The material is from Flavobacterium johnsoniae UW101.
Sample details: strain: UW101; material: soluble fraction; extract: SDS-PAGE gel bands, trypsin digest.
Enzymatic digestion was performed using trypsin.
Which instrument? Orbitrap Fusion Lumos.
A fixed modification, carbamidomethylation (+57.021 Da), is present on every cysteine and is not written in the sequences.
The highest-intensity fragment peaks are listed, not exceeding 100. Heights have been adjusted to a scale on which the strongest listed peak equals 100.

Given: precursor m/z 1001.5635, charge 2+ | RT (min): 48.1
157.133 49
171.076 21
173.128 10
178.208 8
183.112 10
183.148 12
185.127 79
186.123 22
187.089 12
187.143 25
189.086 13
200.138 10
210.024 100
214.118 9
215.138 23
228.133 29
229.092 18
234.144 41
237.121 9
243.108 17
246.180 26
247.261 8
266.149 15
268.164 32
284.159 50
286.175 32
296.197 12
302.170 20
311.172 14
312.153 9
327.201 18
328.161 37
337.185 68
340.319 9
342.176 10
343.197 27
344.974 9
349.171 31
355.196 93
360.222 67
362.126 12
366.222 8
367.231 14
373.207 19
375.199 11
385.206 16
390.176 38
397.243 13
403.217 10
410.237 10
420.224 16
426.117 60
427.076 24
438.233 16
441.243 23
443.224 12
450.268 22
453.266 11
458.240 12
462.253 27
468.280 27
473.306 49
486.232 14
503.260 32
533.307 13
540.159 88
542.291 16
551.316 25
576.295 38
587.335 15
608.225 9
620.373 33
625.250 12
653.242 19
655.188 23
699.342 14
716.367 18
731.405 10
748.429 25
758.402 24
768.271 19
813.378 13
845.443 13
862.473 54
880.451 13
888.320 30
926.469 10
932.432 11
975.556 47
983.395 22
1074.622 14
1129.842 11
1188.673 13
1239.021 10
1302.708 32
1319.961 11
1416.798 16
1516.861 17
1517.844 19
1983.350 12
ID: ALTSITINNVINQFINVK
Est. probability: 0.99
Mods: none; Calculated mass: 2001.1259 Da; Matched intensity: 43%; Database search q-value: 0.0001; Organism: Flavobacterium johnsoniae; Observed mass: 2001.112 Da
What each peak is:
157.13  a(2)
185.13  b(2)
246.18  y(2)
268.16  b(3)-H2O
284.16  int. LTS-H2O
286.18  b(3)
302.17  int. LTS
327.20  int. NVI
328.16  int. NNV
342.18  int. INN
343.20  y(3)-NH3
355.20  b(4)-H2O
360.22  y(3)
373.21  b(4)
375.20  int. FIN
390.18  int. NQF
403.22  int. TSIT
441.24  int. INNV
443.22  int. TINN
468.28  b(5)-H2O
473.31  y(4)
503.26  int. INQF
587.34  b(6)
620.37  y(5)
731.41  y(6)-NH3
748.43  y(6)
845.44  y(7)-NH3
862.47  y(7)
975.56  y(8)
1074.62  y(9)
1188.67  y(10)
1302.71  y(11)